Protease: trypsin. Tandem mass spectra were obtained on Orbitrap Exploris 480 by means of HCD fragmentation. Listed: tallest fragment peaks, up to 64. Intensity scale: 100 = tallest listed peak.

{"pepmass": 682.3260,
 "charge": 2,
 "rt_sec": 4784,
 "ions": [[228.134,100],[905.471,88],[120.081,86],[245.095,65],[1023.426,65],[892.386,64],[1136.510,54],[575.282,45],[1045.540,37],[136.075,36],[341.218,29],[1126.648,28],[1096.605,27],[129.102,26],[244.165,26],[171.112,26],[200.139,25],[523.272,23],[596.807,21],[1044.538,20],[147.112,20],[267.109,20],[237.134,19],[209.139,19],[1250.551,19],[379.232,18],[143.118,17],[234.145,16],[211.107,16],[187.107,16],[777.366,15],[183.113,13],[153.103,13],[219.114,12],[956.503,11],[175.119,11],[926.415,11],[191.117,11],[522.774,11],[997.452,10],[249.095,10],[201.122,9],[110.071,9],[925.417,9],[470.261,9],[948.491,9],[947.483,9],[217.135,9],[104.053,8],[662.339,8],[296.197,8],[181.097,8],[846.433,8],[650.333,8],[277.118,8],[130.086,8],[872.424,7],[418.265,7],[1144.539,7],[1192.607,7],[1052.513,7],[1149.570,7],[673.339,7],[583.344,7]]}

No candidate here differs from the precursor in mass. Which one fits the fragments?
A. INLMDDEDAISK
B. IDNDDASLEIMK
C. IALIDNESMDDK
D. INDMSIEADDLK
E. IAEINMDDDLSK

Candidate A.

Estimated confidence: confident, 99%
Peaks accounted for: 104.053 immonium M, 129.102 y1-H2O, 130.086 y1-NH3, 147.112 y1, 200.139 a2, 211.107 b2-NH3, 228.134 b2, 234.145 y2, 341.218 b3, 418.265 y4, 662.339 y6, 777.366 y7, 892.386 y8, 1023.426 y9, 1136.510 y10, 1250.551 y11